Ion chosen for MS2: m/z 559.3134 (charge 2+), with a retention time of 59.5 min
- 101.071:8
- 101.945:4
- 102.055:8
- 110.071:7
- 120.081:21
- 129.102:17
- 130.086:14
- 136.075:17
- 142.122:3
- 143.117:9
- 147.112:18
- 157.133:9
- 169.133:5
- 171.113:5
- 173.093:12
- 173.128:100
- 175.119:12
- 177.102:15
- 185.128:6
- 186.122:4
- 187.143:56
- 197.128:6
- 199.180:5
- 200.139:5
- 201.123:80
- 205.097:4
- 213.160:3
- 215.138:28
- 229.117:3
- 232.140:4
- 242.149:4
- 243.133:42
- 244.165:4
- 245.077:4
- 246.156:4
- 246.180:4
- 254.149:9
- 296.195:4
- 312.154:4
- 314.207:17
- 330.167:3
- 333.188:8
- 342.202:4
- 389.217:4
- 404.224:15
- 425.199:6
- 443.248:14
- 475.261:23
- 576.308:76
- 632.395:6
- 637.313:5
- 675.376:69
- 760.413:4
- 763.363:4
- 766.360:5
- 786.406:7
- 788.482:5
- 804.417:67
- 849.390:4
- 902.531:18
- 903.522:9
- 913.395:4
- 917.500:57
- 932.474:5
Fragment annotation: 175.119 -> y1 +R | 232.140 -> y2 +G | 333.188 -> y3 +T | 404.224 -> y4 +A | 475.261 -> y5 +A | 576.308 -> y6 +T | 675.376 -> y7 +V | 804.417 -> y8 +E | 917.500 -> y9 +L | 201.123 -> b2 +SI | 314.207 -> b3 +L | 443.248 -> b4 +E | 786.406 -> y8-H2O | 296.195 -> b3-H2O | 173.128 -> a2 | 173.093 -> int(TA) | 215.138 -> int(LE-CO) | 229.117 -> int(EV) | 243.133 -> int(LE) | 312.154 -> int(EVT-H2O) | 330.167 -> int(EVT) | 342.202 -> int(LEV) | 102.055 -> imm. E
Top hit: SILEVTAATGR
Conf.: 0.99
Formula: C47H84N14O17
Calculated monoisotopic mass: 1116.6139 Da
Precursor mass error: -1.5 ppm
Matched intensity: 65%
Bond coverage: 9 of 10
Order not shown by the fragments: S1-I2

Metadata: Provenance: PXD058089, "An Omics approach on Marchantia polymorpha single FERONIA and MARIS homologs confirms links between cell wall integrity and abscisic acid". The biological material was derived from Marchantia polymorpha. Conditions of this sample: run type: fraction series; material: thallus with rhizoids; pooled conditions: Tak-1, Tak-2, Mpfer-1, Mpmri-1; extract: strong cation exchange fractionation; fraction: SCX fraction 6. The enzyme used for digestion was trypsin. Fragmentation was carried out by HCD, with Q Exactive Plus as the instrument.